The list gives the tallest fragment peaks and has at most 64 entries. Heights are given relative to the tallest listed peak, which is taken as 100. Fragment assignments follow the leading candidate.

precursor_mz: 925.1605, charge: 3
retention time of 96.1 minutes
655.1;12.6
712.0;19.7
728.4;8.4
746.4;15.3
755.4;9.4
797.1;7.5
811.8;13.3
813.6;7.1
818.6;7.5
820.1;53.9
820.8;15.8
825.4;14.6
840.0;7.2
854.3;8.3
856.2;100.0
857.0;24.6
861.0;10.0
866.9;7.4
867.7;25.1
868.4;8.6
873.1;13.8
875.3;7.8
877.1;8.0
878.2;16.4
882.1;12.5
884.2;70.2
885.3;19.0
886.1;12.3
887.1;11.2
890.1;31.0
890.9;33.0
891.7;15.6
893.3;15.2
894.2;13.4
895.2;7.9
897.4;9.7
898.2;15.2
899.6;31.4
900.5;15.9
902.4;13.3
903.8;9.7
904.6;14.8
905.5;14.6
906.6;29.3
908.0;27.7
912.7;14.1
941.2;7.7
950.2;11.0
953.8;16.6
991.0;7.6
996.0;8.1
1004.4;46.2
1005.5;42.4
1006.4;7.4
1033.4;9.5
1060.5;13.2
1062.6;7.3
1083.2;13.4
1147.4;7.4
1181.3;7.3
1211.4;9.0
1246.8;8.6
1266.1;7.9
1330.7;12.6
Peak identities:
  1004.4 y9
  655.1 b5
  825.4 b7
  755.4 b13²⁺
  1083.2 b19²⁺
  746.4 b13-H2O²⁺
  820.1 b14-H2O²⁺
  1147.4 b20-H2O²⁺
Suggested sequence: [Carbamidomethyl]-NLQELGLNQNQLSFLPANLFSSLR (confidence 35%)

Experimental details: Proteins were proteolysed with trypsin. The fragments were produced by CID. Fragment tolerance: 0.5 m/z.